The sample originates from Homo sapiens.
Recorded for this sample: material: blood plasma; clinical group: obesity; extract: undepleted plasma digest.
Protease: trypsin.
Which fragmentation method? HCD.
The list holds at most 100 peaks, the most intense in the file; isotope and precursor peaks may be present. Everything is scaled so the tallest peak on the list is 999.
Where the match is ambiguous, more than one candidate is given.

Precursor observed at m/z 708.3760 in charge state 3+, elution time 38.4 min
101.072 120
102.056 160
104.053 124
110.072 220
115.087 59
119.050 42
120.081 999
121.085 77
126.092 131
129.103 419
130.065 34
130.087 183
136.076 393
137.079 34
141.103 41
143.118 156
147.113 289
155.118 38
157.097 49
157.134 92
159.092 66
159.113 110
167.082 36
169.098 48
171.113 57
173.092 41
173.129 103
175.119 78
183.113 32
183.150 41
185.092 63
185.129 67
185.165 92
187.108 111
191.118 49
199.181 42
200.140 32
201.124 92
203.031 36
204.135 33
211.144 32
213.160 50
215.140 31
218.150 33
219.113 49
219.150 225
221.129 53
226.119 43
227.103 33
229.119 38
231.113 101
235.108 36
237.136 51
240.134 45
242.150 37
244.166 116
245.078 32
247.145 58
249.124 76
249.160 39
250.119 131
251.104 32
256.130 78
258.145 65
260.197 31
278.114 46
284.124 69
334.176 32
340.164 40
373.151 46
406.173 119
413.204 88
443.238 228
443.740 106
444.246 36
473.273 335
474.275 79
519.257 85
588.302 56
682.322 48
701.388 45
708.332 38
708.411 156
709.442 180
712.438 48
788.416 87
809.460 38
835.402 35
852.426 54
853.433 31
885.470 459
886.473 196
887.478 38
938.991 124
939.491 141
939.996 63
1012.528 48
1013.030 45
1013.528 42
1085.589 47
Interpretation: NYQLYK[Acetyl]SVSLPSLDPASAK
Certainty: 0.99
Elemental formula: C96H151N23O31 | Precursor mass error: +5.4 ppm | Intensity explained: 45% | Precursor neutral mass: 2122.106 Da
Marked peaks: y(9) at 885.470; y(1)-H2O at 129.103; Y immonium at 136.076; y(5) at 473.273; y(1) at 147.113; y(9)++ at 443.238; y(9) isotope at 886.473; y(1)-NH3 at 130.087; K(ac) immonium at 143.118; a(2) at 250.119; K(ac)-NH3 immonium at 126.092; Q immonium at 101.072; b(3) at 406.173; y(9)++ isotope at 443.740; y(2)-NH3 at 201.124; internal PSLD at 413.204; y(8) at 788.416; b(4) at 519.257; y(5) isotope at 474.275; internal PAS at 256.130; internal DPA at 284.124; y(6) at 588.302; b(6) at 852.426; b(5) at 682.322; y(11) at 1085.589; b(2) at 278.114; y(7) at 701.388; y(9) 2nd isotope at 887.478; internal K[Acetyl]SVS at 444.246; b(6)-NH3 at 835.402; Y immonium isotope at 137.079; y(2) at 218.150; y(2)-H2O at 200.140; b(6) isotope at 853.433